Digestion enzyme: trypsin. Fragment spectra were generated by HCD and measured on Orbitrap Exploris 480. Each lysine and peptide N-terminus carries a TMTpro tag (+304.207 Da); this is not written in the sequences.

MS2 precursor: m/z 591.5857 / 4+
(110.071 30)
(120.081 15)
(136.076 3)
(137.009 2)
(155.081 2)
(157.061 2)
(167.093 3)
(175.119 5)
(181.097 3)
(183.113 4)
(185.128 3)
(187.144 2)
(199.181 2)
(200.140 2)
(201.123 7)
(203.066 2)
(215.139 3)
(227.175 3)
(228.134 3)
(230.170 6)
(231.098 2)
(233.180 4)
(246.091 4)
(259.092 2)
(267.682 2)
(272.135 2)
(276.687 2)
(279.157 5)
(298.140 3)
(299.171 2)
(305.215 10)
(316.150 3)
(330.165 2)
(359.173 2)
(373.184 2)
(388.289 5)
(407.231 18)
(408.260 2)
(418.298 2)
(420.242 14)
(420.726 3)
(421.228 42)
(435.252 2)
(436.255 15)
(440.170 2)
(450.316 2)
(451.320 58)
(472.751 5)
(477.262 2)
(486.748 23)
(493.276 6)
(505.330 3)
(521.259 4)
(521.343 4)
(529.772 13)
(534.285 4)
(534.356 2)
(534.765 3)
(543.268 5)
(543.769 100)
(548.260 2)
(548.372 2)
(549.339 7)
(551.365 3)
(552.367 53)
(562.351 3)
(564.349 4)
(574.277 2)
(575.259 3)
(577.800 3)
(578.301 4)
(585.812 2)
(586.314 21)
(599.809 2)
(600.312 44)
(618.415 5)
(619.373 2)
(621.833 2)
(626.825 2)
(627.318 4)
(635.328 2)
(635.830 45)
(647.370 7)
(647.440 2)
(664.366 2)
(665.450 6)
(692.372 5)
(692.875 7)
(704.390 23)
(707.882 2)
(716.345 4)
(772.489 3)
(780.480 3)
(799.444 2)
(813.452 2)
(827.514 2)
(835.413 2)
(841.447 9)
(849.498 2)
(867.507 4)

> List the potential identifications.
- N(+0.98)GGLGHMNIALLSDLTK (almost certain, 99%)

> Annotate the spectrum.
m/z 110.071: imm(H)
m/z 183.113: internal LS-18
m/z 185.128: internal IA
m/z 187.144: internal LT-28
m/z 199.181: internal LL-28
m/z 200.140: internal NI-28
m/z 201.123: internal LS
m/z 203.066: internal SD
m/z 215.139: internal LT
m/z 227.175: internal LL
m/z 228.134: internal NI
m/z 246.091: internal MN
m/z 267.682: y2-18(2+)
m/z 276.687: y2(2+)
m/z 298.140: internal LSD-18
m/z 299.171: internal NIA
m/z 305.215: tag ion
m/z 316.150: internal LSD
m/z 330.165: internal DLT
m/z 359.173: internal MNI
m/z 420.242: b1
m/z 421.228: b6(2+)
m/z 440.170: internal GHMN
m/z 451.320: y1
m/z 477.262: b2
m/z 486.748: b7(2+)
m/z 534.285: b3
m/z 534.356: y2-18
m/z 534.765: b8-18(2+)
m/z 543.769: b8(2+)
m/z 552.367: y2
m/z 600.312: b9(2+)
m/z 619.373: a4
m/z 626.825: b10-18(2+)
m/z 627.318: b10-17(2+)
m/z 635.830: b10(2+)
m/z 647.370: b4
m/z 647.440: y3-18
m/z 665.450: y3
m/z 692.372: b11(2+)
m/z 692.875: b11(2+)+i
m/z 704.390: b5
m/z 780.480: y4
m/z 813.452: a6
m/z 841.447: b6
m/z 849.498: y5-18
m/z 867.507: y5

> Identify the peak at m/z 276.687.
The ion observed at m/z 276.687 is y2(2+). It represents the last 2 residues (TK), charge 2+.

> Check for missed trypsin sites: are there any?
None were missed.